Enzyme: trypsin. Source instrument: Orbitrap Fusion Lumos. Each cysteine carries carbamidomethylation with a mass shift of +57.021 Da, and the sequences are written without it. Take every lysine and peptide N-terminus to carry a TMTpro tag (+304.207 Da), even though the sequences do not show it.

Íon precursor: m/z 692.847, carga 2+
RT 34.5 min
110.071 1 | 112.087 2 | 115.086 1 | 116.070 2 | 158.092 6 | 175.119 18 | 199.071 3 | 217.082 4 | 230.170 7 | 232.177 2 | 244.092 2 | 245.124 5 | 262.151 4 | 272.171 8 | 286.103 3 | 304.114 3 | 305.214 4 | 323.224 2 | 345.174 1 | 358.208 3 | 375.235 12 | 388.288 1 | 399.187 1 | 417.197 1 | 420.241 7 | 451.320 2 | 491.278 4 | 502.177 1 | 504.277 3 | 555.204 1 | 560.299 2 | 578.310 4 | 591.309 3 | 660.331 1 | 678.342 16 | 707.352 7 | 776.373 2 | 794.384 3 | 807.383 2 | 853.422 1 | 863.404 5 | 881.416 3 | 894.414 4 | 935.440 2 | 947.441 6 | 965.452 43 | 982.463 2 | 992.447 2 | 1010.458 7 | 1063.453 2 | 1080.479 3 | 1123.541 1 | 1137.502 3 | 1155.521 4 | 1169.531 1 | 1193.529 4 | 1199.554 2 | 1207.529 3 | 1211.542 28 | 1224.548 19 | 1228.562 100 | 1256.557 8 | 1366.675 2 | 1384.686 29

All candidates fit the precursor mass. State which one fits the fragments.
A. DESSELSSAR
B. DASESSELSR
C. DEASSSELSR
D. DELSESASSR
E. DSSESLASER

Option B. Matches among the b and y ions: 3 for A, 17 for B, 13 for C, 5 for D and 3 for E.

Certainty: near certain
Peak annotations: 112.087 [immonium R-NH3], 158.092 [y1-NH3+], 175.119 [y1+], 245.124 [y2-NH3+], 262.151 [y2+], 286.103 [int. SES-H2O], 304.114 [int. SES], 305.214 [intact tag], 358.208 [y3-NH3+], 375.235 [y3+], 417.197 [int. SSEL], 420.241 [b1+], 491.278 [b2+], 504.277 [y4+], 560.299 [b3-H2O+], 578.310 [b3+], 591.309 [y5+], 660.331 [y6-H2O+], 678.342 [y6+], 707.352 [b4+], 776.373 [b5-H2O+], 794.384 [b5+], 807.383 [y7+], 853.422 [a6+], 863.404 [b6-H2O+], 881.416 [b6+], 894.414 [y8+], 947.441 [y9-H2O+], 965.452 [y9+], 982.463 [a7+], 992.447 [b7-H2O+], 1010.458 [b7+], 1123.541 [b8+], 1384.686 [parent+]